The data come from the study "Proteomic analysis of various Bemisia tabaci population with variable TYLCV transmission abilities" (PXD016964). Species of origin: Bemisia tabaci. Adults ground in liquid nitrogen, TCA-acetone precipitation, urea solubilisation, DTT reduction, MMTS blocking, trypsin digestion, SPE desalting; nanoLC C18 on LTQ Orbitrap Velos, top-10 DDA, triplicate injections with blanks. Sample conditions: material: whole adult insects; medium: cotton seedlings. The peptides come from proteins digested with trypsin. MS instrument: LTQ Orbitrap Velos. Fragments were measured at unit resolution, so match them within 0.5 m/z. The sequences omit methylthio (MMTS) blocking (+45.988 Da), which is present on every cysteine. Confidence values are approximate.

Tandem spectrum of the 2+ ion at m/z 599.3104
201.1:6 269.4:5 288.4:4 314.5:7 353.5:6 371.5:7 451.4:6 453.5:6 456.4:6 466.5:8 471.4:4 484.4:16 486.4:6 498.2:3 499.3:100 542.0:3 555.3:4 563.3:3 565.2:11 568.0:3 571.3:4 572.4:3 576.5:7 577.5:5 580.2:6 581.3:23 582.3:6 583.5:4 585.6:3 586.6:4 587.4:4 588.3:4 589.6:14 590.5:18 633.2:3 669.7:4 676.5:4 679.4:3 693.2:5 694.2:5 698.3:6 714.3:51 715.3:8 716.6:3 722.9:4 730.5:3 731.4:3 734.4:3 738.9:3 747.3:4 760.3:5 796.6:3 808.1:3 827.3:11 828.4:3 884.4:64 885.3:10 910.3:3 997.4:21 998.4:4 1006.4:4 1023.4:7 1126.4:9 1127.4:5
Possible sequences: {"SLIGLCNYLR": "firm"}
Modifications: only the fixed ones | Molecular formula: C52H88N14O14S2 | Calculated mass: 1196.6046 Da | Error: +1.4 ppm | Intensity explained: 60% | Bond coverage: 8 of 9 | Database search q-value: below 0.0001 | Taxon: Bemisia tabaci | Observed mass: 1196.606 Da | Residues whose order the peaks leave open: S1-L2
Fragment ions: b2+ 201.1, y3+ 451.4, b5+ 484.4, y8++ 499.3, y4+ 565.2, precursor-H2O++ 590.5, b6+ 633.2, y5+ 714.3, y5+ isotope 715.3, b7+ 747.3, y6+ 827.3, y6+ isotope 828.4, y7+ 884.4, y7+ isotope 885.3, b8+ 910.3, y8+ 997.4, y8+ isotope 998.4, b9-NH3+ 1006.4, b9+ 1023.4